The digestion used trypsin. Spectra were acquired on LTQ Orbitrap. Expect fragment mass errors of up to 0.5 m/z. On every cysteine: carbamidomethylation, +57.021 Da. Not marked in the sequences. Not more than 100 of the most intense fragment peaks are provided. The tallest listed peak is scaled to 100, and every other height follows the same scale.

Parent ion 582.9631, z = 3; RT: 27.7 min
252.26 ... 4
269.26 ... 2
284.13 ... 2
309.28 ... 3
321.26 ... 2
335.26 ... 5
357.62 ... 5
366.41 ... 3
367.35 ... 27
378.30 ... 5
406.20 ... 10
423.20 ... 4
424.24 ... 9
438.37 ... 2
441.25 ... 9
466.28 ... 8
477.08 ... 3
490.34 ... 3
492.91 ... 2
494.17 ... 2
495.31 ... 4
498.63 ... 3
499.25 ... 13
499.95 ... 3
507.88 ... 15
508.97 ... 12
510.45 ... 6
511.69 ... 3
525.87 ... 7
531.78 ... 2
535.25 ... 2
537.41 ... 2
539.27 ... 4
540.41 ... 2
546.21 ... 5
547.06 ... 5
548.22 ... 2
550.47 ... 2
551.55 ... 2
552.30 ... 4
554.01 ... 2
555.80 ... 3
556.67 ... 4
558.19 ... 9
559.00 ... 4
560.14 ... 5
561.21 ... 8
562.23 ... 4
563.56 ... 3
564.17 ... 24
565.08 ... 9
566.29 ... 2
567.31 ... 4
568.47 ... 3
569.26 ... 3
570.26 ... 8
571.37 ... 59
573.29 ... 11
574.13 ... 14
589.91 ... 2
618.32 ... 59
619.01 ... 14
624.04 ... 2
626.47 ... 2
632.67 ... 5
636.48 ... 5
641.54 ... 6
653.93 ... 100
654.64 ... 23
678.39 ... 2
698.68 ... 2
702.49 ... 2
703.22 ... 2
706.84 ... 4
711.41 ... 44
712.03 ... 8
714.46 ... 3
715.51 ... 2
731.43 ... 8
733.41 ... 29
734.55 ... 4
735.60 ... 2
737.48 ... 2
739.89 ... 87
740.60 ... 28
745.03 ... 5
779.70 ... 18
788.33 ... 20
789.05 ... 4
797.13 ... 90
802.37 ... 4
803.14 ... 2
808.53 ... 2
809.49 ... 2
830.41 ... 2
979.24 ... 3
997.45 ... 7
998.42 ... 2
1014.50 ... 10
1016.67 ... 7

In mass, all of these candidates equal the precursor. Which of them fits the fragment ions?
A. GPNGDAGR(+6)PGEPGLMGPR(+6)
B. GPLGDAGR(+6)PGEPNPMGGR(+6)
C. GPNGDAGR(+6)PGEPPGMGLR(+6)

A, that is, GPNGDAGR(+6)PGEPGLMGPR(+6).

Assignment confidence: confident, 99%
Fragment assignments: 653.93 y(13)^2 | 797.13 y(16)^2 | 739.89 y(15)^2 | 618.32 y(12)^2 or y(6)-H2O | 711.41 y(14)^2 | 733.41 y(7) | 367.35 y(7)^2 | 564.17 y(17)^3 | 507.88 b(11)^2 | 1014.50 b(11) | 441.25 b(5) | 424.24 b(5)-NH3 | 466.28 y(4) | 1016.67 y(10) | 636.48 y(6) | 335.26 y(3) | 734.55 y(7) 13C | 569.26 b(7)